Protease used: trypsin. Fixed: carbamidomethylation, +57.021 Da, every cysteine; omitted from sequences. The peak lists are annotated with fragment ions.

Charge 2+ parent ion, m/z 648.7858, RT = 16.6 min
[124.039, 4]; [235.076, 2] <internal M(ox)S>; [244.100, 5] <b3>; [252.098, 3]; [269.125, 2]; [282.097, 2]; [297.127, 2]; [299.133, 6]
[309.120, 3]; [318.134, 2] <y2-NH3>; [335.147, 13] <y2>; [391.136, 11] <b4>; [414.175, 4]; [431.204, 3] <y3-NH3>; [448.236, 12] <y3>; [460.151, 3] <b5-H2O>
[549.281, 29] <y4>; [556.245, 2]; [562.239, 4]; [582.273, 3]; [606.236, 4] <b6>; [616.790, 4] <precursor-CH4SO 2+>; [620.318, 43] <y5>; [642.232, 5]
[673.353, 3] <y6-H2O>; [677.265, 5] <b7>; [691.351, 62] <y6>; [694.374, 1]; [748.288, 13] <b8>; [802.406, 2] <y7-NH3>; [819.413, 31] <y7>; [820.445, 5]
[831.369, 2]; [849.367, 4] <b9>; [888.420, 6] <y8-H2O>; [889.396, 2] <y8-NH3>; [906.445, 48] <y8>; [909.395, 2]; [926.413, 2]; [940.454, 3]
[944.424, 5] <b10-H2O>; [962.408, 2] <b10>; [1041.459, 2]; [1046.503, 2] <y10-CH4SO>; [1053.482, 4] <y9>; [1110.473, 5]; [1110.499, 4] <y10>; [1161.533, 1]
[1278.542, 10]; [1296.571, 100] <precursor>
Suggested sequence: GEGM(ox)SQAATICR, probability 0.99
Modifications: oxidation on M4
Formula: C49H85N17O20S2
Calculated monoisotopic mass: 1295.5598 Da
Error: -2.1 ppm
Explained intensity: 85%
Backbone bonds with an ion: 9 of 11
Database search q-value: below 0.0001
Measured neutral mass: 1295.557 Da
Order taken from the database: G1-E2, C11-R12